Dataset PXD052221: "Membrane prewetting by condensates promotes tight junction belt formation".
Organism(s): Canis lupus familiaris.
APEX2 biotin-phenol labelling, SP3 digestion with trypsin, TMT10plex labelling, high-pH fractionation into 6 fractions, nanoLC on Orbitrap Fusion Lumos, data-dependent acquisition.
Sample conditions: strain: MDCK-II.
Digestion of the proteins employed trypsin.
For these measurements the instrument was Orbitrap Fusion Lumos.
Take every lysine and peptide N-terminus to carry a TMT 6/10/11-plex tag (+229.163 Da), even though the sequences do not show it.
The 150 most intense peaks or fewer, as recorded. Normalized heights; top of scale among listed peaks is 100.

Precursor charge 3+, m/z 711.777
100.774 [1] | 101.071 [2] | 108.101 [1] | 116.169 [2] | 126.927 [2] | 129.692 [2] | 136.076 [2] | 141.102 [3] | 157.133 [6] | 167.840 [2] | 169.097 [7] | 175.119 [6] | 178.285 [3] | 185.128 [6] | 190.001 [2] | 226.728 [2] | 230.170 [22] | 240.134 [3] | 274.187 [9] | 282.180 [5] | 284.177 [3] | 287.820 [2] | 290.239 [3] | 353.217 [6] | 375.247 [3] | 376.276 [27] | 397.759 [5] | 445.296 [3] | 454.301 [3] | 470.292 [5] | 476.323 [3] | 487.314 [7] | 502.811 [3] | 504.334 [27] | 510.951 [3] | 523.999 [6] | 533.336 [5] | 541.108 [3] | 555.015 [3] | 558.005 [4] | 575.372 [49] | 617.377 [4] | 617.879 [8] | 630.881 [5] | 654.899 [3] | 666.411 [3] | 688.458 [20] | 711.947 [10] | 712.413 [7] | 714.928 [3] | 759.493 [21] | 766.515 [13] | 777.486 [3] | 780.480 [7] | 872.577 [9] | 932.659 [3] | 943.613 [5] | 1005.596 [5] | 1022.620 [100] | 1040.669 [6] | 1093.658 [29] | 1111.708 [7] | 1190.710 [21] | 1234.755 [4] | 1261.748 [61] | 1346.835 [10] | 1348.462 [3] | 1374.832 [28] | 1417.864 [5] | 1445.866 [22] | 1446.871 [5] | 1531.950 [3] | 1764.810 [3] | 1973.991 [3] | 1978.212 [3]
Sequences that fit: {"TRPPIIDAPALALAQK": "very high"}
Modified residues: only the fixed ones | Molecular formula: C92[13C]8H171N23[15N]2O25 | Calculated monoisotopic mass: 2132.3087 Da | Intensity explained: 77% | Cleavages seen: 11 of 15 | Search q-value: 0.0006 | Taxon: Canis lupus | Order taken from the database: T1-I5
Peaks accounted for: 101.071 is Imm-Q, 141.102 is internal AP-CO, 157.133 is internal AL-CO, 169.097 is internal AP, 185.128 is internal AL, 230.170 is intact tag, 240.134 is internal APA, 282.180 is internal PAL, 284.177 is b3-NH3++, 353.217 is internal APAL, 376.276 is y1, 397.759 is b5++, 445.296 is b6-H2O++, 454.301 is b6++, 470.292 is b2-NH3, 502.811 is b7-H2O++, 504.334 is y2, 575.372 is y3, 688.458 is y4, 714.928 is b12-NH3++, 759.493 is y5, 777.486 is b5-NH3, 872.577 is y6, 943.613 is y7, 1005.596 is b7-NH3, 1022.620 is b7, 1040.669 is y8, 1093.658 is b8, 1111.708 is y9, 1190.710 is b9, 1261.748 is b10, 1346.835 is a11, 1374.832 is b11, 1445.866 is b12, 1446.871 is b12 isotope, 1531.950 is y13-H2O